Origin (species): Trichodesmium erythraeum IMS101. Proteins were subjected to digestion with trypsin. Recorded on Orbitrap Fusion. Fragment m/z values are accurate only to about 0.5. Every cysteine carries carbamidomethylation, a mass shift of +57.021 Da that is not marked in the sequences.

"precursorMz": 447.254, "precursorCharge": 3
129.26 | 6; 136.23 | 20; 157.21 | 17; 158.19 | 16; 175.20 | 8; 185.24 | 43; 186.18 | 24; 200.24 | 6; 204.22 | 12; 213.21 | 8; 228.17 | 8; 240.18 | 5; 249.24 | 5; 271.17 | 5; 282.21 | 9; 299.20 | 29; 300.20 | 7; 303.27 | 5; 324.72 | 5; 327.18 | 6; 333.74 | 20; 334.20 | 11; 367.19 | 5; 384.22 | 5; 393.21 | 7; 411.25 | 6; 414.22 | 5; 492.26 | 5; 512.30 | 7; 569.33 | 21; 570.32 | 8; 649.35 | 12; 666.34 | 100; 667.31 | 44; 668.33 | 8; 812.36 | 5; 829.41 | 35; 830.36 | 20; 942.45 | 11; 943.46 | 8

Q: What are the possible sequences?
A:
- VINALYPGTHVR (99%)

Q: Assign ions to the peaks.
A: 666.34 y6 | 667.31 y6 M+1 | 185.24 a2 | 829.41 y7 | 299.20 a3 | 569.33 y5 | 136.23 Imm-Y | 830.36 y7 M+1 | 333.74 y6++ | 157.21 y1-H2O | 649.35 y6-NH3 | 942.45 y8 | 175.20 y1 | 943.46 y8 M+1 | 570.32 y5 M+1 | 213.21 b2 | 512.30 y4 | 393.21 y3-H2O | 327.18 b3 | 411.25 y3 | 812.36 y7-NH3 | 324.72 y6-H2O++

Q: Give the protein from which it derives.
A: SH3, type 3 (Tery_4656, Q10VU9), residues 98 to 109.

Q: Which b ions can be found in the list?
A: b2 and b3.